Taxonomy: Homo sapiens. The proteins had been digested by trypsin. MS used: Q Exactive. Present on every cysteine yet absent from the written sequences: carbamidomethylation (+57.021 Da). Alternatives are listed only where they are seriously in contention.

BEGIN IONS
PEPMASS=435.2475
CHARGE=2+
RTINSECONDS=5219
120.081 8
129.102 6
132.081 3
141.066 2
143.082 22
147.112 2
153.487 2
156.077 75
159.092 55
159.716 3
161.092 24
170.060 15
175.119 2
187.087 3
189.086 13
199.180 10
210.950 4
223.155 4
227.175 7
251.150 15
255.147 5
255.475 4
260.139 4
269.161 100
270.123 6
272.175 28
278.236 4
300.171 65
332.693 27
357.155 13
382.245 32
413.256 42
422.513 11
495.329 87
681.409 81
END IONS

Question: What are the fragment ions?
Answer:
m/z 156.077: y1 +H
m/z 269.161: y2 +L
m/z 382.245: y3 +I
m/z 495.329: y4 +L
m/z 681.409: y5 +W
m/z 189.086: b2 +ST
m/z 251.150: y2-H2O
m/z 357.155: b3-H2O
m/z 161.092: a2
m/z 199.180: LI-CO internal
m/z 227.175: LI internal
m/z 272.175: WL-CO internal
m/z 300.171: WL internal
m/z 413.256: WLI internal
m/z 159.092: imm. W

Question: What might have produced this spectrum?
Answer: STWLILH
Certainty: 99%

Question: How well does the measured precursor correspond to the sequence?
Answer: The deviation from the calculated m/z of 435.2476 is -0.3 ppm.

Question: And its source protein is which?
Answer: Cytochrome b5 (CYB5A, P00167), residues 25 to 31.